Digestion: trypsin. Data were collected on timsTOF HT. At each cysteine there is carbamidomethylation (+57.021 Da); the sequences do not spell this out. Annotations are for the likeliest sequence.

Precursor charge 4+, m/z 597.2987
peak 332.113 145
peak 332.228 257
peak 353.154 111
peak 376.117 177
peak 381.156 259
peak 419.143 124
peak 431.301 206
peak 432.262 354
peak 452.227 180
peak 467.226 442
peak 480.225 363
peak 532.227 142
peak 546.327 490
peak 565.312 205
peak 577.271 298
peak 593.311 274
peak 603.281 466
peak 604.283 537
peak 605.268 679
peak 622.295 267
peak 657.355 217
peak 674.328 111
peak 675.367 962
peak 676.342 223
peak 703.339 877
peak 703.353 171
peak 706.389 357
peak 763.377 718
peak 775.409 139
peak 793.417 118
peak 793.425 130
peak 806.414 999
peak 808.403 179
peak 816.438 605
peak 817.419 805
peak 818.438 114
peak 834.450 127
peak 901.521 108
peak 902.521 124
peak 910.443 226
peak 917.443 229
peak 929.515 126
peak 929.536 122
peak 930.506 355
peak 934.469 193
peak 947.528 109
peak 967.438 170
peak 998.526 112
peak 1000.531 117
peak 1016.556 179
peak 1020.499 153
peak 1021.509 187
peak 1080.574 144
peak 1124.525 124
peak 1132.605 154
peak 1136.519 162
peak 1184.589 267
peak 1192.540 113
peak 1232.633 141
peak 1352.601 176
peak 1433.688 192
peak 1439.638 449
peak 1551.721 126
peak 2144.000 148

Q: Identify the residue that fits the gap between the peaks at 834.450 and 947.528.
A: For a gap of 113.078, the match is leucine or isoleucine (L/I), with residue mass 113.084.

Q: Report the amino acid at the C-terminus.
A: K (lysine).

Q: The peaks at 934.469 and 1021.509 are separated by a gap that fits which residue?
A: gap=87.040; residue=serine (S); residue mass=87.032

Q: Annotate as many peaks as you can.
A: 332.228 [y3], 431.301 [y4], 546.327 [y5], 675.367 [y6], 806.414 [y7], 934.469 [y8], 1021.509 [y9], 1136.519 [y10], 1352.601 [y12], 1439.638 [y13], 622.295 [b6], 834.450 [b8], 947.528 [b9], 657.355 [y6-H2O], 917.443 [y8-NH3], 467.226 [b5-H2O], 604.283 [b6-H2O], 605.268 [b6-NH3], 703.353 [b7-H2O], 816.438 [b8-H2O], 817.419 [b8-NH3], 929.515 [b9-H2O], 930.506 [b9-NH3], 1016.556 [b10-H2O], 1232.633 [b12-H2O], 674.328 [b13-H2O^2], 332.113 [internal TDD], 376.117 [internal MED], 381.156 [internal GADH], 419.143 [internal STDD]

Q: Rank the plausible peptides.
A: QLGADHVIISTDDSQMEDVKGK 99%

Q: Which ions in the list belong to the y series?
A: y3, y4, y5, y6, y7, y8, y9, y10, y12 and y13.

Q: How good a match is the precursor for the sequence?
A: Against the calculated m/z of 597.2943, the error is +7.3 ppm.

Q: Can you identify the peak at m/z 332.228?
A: Ion y3 is the peak at m/z 332.228: the last 3 residues (KGK), charge 1+.